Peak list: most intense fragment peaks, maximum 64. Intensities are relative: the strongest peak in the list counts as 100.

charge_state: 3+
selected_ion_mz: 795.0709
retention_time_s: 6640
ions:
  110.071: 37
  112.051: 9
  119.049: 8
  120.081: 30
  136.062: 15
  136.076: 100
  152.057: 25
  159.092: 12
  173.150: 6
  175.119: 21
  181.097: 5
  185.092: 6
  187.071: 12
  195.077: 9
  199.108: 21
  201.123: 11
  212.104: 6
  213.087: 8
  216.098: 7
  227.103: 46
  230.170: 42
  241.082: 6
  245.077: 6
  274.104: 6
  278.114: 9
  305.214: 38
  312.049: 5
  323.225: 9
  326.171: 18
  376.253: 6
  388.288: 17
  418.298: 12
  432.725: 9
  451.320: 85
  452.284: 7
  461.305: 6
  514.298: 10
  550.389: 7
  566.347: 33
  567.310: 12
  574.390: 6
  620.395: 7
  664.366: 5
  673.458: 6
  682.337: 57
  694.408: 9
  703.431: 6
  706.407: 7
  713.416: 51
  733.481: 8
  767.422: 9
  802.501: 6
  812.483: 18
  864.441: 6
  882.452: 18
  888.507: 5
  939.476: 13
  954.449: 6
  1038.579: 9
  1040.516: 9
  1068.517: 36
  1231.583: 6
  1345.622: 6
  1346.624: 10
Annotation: 451.320 (y1 +K[TMTpro]); 566.347 (y2 +D); 713.416 (y3 +F); 812.483 (y4 +V); 1038.579 (y6 +PE); 452.284 (b1 +[TMTpro]-F); 567.310 (b2 +D); 682.337 (b3 +D); 882.452 (b5 +LS); 939.476 (b6 +G); 1068.517 (b7 +E); 1231.583 (b8 +Y); 1345.622 (b9 +N); 864.441 (b5-H2O); 1040.516 (a7); 187.071 (internal-GE); 199.108 (internal-PE-CO); 201.123 (internal-LS); 212.104 (internal-NP); 227.103 (internal-PE); 274.104 (internal-SGE); 278.114 (internal-YN); 326.171 (internal-PEV); 120.081 (immonium F); 136.076 (immonium Y); 305.214 (intact tag); 1346.624 (b9 M+1)
Possible identities: {"[TMTpro]-FDDLSGEYNPEVFDK[TMTpro]": "confident"}
Modifications: a TMTpro tag on the N-terminus and a TMTpro tag on K15 | Elemental formula: C96[13C]14H161N19[15N]4O35 | Calculated monoisotopic mass: 2382.1877 Da | Error: +1.3 ppm | Matched intensity: 64% | Bonds covered: 12 of 14 | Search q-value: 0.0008 | From protein: Ribosomal RNA processing protein 36 homolog (RRP36, Q96EU6) | Protein positions: 122-136 | Stretches of unproven order: L4-S5, P10-E11

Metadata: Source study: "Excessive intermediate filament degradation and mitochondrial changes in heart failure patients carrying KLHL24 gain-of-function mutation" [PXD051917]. Sample from Homo sapiens. Enzymatic digestion was performed using trypsin. Precursors were fragmented using HCD; instrument: Orbitrap Exploris 480.